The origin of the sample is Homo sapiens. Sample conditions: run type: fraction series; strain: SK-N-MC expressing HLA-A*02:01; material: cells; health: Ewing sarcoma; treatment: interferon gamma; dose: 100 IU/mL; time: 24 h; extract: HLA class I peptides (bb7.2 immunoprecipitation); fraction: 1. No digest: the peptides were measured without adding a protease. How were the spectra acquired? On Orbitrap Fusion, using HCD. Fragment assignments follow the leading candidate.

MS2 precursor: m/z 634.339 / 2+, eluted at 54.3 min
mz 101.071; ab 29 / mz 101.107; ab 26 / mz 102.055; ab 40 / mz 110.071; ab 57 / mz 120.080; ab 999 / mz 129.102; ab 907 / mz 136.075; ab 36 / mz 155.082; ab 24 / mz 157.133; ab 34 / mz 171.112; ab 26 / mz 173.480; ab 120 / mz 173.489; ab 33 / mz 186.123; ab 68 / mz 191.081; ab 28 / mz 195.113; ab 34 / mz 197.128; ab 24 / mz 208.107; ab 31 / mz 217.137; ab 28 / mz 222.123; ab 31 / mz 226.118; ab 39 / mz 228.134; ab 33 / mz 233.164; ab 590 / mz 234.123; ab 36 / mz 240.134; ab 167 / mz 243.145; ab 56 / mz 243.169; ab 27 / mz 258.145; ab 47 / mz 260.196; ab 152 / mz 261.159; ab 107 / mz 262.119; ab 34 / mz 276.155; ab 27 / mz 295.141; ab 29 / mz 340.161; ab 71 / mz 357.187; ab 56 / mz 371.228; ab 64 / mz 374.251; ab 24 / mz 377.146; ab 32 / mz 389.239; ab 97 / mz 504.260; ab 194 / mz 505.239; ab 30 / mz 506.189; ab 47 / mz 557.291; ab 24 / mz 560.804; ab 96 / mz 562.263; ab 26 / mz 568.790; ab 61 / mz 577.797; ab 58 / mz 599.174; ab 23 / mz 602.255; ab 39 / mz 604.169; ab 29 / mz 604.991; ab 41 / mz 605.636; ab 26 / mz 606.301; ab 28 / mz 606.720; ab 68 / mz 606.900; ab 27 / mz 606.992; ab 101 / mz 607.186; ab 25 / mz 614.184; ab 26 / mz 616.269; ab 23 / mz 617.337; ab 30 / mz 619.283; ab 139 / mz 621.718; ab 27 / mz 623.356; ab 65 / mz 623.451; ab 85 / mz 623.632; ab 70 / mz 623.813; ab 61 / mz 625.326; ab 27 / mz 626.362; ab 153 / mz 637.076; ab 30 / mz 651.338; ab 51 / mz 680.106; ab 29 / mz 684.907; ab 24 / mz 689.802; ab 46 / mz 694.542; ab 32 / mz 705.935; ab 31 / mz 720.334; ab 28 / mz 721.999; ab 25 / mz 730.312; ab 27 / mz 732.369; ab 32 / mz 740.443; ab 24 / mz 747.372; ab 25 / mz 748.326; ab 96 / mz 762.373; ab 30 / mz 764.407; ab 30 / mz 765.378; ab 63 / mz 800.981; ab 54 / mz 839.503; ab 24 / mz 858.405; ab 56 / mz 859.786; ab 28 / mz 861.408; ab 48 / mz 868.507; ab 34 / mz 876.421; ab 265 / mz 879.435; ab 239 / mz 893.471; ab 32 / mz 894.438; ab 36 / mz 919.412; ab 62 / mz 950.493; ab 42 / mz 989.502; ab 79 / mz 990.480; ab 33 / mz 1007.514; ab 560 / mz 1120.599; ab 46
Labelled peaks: 260.196 [y2 +KL], 389.239 [y3 +E], 651.338 [y5 +FD], 765.378 [y6 +N], 893.471 [y7 +K], 950.493 [y8 +G], 1007.514 [y9 +G], 1120.599 [y10 +L], 560.804 [y10++], 261.159 [b2 +FL], 617.337 [b6], 764.407 [b7 +F], 879.435 [b8 +D], 568.790 [b10++ +EK], 243.169 [y2-NH3], 371.228 [y3-H2O], 989.502 [y9-H2O], 357.187 [b4-H2O], 233.164 [a2], 625.326 [precursor-H2O++], 171.112 [int. LG], 186.123 [int. GK], 228.134 [int. LGG], 234.123 [int. NF-CO], 240.134 [int. EK-H2O], 243.145 [int. KN], 258.145 [int. EK], 262.119 [int. NF], 377.146 [int. NFD], 505.239 [int. KNFD], 506.189 [int. NFDE], 101.107 [K immonium], 102.055 [E immonium], 120.080 [F immonium]
Best candidate: FLGGKNFDEKL (prob. 99%)
Theoretical neutral mass: 1266.6608 Da
Share of listed intensity explained: 50%
Cleavages seen: 10 of 10
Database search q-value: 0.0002
Organism: Homo sapiens
Neutral mass: 1266.663 Da